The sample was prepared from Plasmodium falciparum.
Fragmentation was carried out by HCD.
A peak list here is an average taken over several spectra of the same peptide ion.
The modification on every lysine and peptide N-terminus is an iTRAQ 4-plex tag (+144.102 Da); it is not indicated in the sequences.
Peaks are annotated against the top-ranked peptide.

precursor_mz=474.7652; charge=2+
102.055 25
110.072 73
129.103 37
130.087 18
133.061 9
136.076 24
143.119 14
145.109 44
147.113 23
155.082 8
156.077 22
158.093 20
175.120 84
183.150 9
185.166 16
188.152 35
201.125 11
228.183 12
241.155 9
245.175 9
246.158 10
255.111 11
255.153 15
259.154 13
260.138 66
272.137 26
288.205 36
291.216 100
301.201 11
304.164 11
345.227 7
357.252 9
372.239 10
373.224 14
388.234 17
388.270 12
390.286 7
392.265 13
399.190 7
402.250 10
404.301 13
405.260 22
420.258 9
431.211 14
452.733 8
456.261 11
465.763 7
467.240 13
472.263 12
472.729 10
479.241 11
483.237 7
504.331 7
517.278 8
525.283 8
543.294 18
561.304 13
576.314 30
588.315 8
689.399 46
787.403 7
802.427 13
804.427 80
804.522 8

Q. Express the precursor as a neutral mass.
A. It is 947.516 Da, since (m/z − 1.00728) × 2 gives that value.

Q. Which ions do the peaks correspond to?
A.
| m/z | ion |
|---|---|
| 145.109 | tag ion |
| 158.093 | y1-NH3 |
| 175.120 | y1 |
| 260.138 | b1 |
| 272.137 | y2-NH3 |
| 345.227 | a2 |
| 373.224 | b2 |
| 388.234 | y3 |
| 456.261 | b3-H2O |
| 465.763 | precursor-H2O^2 |
| 543.294 | b4-H2O |
| 561.304 | b4 |
| 576.314 | y5 |
| 689.399 | y6 |

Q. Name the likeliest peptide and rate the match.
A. DLTSVNR
Probability: 0.98